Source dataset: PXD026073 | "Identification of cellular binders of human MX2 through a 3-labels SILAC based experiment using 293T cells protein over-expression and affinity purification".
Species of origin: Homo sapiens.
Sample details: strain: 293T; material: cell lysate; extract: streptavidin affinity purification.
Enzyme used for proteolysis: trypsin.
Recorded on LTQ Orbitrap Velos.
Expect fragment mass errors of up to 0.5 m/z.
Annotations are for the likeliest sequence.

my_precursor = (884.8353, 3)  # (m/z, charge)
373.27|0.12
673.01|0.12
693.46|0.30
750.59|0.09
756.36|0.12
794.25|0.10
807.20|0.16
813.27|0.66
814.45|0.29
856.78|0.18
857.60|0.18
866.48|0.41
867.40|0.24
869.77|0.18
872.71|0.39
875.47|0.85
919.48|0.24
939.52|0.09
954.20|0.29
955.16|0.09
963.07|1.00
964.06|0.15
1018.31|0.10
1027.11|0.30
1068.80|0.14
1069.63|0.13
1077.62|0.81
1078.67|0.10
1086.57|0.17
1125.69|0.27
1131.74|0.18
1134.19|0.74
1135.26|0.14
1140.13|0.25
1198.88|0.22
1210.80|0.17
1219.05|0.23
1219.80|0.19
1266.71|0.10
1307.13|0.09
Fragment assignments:
mz,ion
373.27,y3 +VVR
857.60,y15 2+
1219.80,y22 2+
939.52,b9
1266.71,b12 +LVD
1125.69,y20-H2O 2+
1210.80,y22-H2O 2+
1131.74,b21-H2O 2+
Suggested sequence: TIGILTKPDLVDK(ac)GTEDKVVDVVR
ID confidence: 30%
Runners-up: TIGILTKPDLVDKGTEDK(ac)VVDVVR 5%; none of these 65%
The site of the modification is ambiguous.